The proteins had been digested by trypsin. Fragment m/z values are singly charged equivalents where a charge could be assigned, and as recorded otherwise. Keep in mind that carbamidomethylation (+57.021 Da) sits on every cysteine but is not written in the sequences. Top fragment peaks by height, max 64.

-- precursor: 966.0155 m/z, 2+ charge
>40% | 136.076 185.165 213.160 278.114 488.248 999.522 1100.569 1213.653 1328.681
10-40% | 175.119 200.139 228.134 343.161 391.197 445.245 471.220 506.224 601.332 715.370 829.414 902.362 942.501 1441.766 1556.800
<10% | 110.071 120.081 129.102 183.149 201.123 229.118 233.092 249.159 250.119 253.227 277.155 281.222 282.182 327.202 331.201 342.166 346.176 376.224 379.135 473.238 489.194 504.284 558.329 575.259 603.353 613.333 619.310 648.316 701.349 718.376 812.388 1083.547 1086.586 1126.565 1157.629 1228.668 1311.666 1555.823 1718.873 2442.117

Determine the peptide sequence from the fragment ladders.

Given a precursor m/z of 966.0155 and a charge of 2+, the neutral mass equals 1930.016 Da.

y ions, from the C-terminus, starting at water plus a proton (19.018):
y1 175.119: +156.101 = R
y3 391.197: +216.078 = possibly D + T, or E + S
y4 488.248: +97.051 = P
y5 601.332: +113.084 = L/I
y6 715.370: +114.038 = N
y7 829.414: +114.044 = N
y8 942.501: +113.087 = L/I
y9 999.522: +57.021 = G
y10 1100.569: +101.047 = T
y11 1213.653: +113.084 = L/I
y12 1328.681: +115.028 = D
y13 1441.766: +113.085 = L/I
y15 1718.873: +277.107 = possibly N + Y
Going from the last y ion to the whole peptide (MH+): 212.15 = possibly L/I + V

The b ladder begins at 1.007 (a proton) and is read from the N-terminus:
b2 213.160: +212.153 = possibly L/I + V
b3 376.224: +163.064 = Y
b5 603.353: +227.129 = possibly A + R, or L/I + N, or Q + V
b6 718.376: +115.023 = D

b 376.224 plus y 1441.766 differs from the neutral mass plus two protons by 114.04 = N

Sequence with mass gaps: [212.153 Da]YNLDLTGLNNLP[216.078 Da]R. Any L could be I.

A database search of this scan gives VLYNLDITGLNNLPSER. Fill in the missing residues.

Gap 212.153 -> VL (212.152)
Gap 216.078 -> SE (216.075)
Total: 1930.016 Da calculated, 1930.016 Da from the precursor.

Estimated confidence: 99%
Marked peaks: 136.076 (imm(Y)) | 175.119 (y1) | 185.165 (a2) | 200.139 (int. NL-CO) | 201.123 (int. LD-CO) | 213.160 (b2) | 228.134 (int. NL) | 229.118 (int. LD) | 249.159 (int. LY-CO) | 250.119 (int. YN-CO) | 277.155 (int. LY) | 278.114 (int. YN) | 343.161 (int. NLD) | 376.224 (b3) | 391.197 (y3) | 471.220 (y4-NH3) | 473.238 (b4-NH3) | 488.248 (y4) | 504.284 (int. LYNL) | 506.224 (int. YNLD) | 601.332 (y5) | 603.353 (b5) | 701.349 (b6-NH3) | 715.370 (y6) | 718.376 (b6) | 812.388 (y7-NH3) | 829.414 (y7) | 942.501 (y8) | 999.522 (y9) | 1083.547 (y10-NH3) | 1100.569 (y10) | 1213.653 (y11) | 1311.666 (y12-NH3) | 1328.681 (y12) | 1441.766 (y13) | 1718.873 (y15)